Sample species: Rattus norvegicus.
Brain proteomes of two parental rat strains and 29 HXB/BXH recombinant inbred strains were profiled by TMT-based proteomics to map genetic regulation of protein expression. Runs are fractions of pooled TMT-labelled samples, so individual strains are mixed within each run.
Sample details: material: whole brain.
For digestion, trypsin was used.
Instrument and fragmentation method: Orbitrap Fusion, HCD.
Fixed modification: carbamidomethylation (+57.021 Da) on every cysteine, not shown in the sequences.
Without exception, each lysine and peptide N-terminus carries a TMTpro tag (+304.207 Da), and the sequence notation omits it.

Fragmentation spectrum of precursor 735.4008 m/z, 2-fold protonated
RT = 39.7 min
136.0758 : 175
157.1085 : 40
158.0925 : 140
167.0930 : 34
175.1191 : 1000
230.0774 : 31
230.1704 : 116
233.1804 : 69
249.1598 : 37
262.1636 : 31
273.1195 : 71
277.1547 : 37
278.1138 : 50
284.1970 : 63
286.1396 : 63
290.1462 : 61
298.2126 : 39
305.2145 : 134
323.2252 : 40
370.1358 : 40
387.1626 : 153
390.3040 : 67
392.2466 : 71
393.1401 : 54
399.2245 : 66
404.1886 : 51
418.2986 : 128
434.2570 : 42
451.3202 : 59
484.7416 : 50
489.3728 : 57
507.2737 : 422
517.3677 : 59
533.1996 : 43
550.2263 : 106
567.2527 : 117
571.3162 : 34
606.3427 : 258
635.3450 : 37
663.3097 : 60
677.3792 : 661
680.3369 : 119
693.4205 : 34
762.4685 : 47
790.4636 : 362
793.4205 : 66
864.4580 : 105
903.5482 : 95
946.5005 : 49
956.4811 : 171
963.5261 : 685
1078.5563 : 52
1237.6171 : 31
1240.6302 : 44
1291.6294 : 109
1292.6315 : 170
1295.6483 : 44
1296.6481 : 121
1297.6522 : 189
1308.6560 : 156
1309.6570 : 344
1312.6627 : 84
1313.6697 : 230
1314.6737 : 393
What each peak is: 175.1191 [y1 +R]; 290.1462 [y2 +D]; 404.1886 [y3 +N]; 567.2527 [y4 +Y]; 680.3369 [y5 +L]; 793.4205 [y6 +I]; 864.4580 [y7 +A]; 963.5261 [y8 +V]; 1078.5563 [y9 +D]; 392.2466 [b1 +S]; 507.2737 [b2 +D]; 606.3427 [b3 +V]; 677.3792 [b4 +A]; 790.4636 [b5 +I]; 903.5482 [b6 +L]; 157.1085 [y1-H2O]; 158.0925 [y1-NH3]; 273.1195 [y2-NH3]; 387.1626 [y3-NH3]; 550.2263 [y4-NH3]; 663.3097 [y5-NH3]; 946.5005 [y8-NH3]; 762.4685 [a5]; 230.0774 [internal-ND]; 249.1598 [internal-LY-CO]; 277.1547 [internal-LY]; 278.1138 [internal-YN]; 284.1970 [internal-VAI]; 286.1396 [internal-DVA]; 298.2126 [internal-AIL]; 393.1401 [internal-YND]; 399.2245 [internal-DVAI]; 136.0758 [Y immonium]; 305.2145 [cleaved tag]
ID: SDVAILYNDR
Est. probability: 99%
PTMs: only the fixed ones
Calculated monoisotopic mass: 1468.7846 Da
Precursor error: +1.6 ppm
Backbone bonds with an ion: 9 of 9
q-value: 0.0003
Organism: Rattus norvegicus
Order taken from the database: none